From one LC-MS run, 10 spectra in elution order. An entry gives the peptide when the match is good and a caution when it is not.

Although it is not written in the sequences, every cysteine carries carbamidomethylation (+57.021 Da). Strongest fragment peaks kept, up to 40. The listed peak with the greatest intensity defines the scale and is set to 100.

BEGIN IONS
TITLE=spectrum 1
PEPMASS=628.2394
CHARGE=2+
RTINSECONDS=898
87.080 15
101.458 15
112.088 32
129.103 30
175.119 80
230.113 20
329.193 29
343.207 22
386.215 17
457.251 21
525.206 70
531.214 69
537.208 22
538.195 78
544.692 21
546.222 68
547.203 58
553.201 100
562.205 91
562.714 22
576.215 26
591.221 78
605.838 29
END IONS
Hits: unassigned

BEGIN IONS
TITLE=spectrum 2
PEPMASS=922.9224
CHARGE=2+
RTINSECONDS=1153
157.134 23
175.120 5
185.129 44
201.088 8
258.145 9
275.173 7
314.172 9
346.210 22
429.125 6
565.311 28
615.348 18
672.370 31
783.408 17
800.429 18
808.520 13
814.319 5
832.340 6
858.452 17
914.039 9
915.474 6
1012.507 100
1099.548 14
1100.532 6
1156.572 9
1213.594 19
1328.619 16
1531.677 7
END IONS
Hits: unassigned
Part of the spectrum fits: LAESDDGGSPDQGPTAAQK, charge 2, m/z 922.42; its peaks: 185.129 (b2) | 275.173 (y2) | 314.172 (b3) | 346.210 (y3) | 615.348 (y6) | 672.370 (y7) | 800.429 (y8) | 1012.507 (y10)

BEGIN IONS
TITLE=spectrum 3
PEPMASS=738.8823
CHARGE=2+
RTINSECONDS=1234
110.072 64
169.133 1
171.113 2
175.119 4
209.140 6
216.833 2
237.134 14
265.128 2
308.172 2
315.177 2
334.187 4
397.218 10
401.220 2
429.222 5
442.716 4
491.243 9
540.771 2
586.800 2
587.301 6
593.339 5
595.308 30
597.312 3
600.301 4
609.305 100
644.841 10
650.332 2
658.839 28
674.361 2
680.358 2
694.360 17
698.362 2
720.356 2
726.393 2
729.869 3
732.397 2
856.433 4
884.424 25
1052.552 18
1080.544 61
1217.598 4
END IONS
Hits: not identified

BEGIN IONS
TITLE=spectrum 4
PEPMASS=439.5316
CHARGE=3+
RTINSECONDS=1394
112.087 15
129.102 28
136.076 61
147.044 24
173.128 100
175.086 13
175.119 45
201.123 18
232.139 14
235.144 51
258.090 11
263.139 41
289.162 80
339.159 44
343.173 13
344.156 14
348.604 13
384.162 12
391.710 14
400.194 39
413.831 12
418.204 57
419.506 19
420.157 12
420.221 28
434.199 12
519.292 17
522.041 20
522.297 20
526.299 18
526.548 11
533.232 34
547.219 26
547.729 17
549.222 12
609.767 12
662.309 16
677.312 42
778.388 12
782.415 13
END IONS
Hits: no confident match

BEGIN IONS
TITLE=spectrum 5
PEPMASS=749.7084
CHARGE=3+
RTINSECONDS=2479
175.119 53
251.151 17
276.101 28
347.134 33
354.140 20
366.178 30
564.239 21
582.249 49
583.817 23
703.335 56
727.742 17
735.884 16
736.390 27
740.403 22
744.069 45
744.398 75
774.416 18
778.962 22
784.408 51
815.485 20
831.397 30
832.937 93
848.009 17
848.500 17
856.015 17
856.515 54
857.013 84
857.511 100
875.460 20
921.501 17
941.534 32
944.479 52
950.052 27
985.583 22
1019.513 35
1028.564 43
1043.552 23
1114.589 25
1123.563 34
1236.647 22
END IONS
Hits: unidentified

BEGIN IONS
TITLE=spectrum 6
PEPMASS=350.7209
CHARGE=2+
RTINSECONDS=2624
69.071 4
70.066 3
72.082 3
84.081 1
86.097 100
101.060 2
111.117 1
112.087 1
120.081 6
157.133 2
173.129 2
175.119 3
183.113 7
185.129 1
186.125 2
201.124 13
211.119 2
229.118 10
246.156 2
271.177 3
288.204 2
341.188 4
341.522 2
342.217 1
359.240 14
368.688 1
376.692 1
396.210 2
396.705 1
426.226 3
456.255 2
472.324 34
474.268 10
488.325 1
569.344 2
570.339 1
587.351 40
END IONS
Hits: no reliable match

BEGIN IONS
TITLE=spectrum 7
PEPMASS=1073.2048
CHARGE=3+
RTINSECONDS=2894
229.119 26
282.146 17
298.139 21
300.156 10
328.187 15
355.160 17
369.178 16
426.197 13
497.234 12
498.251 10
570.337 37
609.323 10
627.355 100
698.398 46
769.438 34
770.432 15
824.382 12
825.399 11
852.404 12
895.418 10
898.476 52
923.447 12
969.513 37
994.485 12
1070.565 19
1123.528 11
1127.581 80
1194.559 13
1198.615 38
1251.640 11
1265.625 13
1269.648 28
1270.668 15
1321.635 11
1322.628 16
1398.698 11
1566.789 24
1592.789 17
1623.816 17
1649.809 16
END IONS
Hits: not identified
Part of the spectrum fits: EVVPTTPTGPAEAAEAAGPAEAAGTAEAAGPAGAVR, charge 3, m/z 1072.53; its peaks: 229.119 (b2) | 328.187 (b3) | 570.337 (y6) | 627.355 (y7) | 698.398 (y8) | 898.476 (y10) | 969.513 (y11) | 1070.565 (y12) | 1127.581 (y13) | 1198.615 (y14) | 1269.648 (y15) | 1398.698 (y16) | 1566.789 (y18) | 1592.789 (b17) | 1623.816 (y19) | 1649.809 (b18)

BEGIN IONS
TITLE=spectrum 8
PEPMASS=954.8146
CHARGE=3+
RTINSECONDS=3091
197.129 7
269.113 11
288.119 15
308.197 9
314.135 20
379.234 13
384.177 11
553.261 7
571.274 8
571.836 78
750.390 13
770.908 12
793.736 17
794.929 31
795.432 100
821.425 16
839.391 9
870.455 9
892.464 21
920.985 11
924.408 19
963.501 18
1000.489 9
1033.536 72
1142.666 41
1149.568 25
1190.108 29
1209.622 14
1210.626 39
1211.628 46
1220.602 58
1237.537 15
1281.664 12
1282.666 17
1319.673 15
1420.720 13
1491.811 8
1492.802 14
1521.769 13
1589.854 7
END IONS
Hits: no confident match
Part of the spectrum fits: TADVTTVADAAAAAQTGFAR, charge 2, m/z 954.48; its peaks: 288.119 (b3) | 750.390 (y7) | 821.425 (y8) | 892.464 (y9) | 963.501 (y10) | 1149.568 (y12) | 1220.602 (y13) | 1319.673 (y14) | 1420.720 (y15) | 1521.769 (y16)

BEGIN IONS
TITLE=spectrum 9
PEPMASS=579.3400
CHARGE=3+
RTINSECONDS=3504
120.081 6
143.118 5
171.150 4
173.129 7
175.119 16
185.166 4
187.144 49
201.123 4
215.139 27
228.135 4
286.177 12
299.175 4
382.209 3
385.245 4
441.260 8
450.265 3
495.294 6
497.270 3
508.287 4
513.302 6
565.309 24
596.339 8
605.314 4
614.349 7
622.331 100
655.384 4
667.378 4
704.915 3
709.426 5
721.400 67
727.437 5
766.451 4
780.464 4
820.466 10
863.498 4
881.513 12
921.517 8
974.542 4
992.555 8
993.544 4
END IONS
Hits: {"TAVGAPLAVIAAAPAMRR": "45%"}
Interpreted peaks: 175.119 (y1) | 382.209 (b5-H2O) | 497.270 (b6) | 780.464 (b9)

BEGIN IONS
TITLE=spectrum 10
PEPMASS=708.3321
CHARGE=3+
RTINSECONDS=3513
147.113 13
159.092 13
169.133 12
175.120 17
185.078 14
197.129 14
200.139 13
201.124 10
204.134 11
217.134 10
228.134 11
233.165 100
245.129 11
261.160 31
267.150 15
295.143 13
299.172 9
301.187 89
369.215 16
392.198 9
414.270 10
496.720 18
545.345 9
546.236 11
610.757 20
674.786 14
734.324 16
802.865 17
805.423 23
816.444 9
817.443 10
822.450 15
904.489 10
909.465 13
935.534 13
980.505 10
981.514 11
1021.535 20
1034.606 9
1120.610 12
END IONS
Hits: none found

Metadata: Derived from Frankia alni ACN14a. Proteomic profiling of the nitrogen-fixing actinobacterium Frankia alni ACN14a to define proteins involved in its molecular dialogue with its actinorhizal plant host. Sample details: strain: ACN14a. The digesting enzyme was trypsin. The peptides were measured on Q Exactive.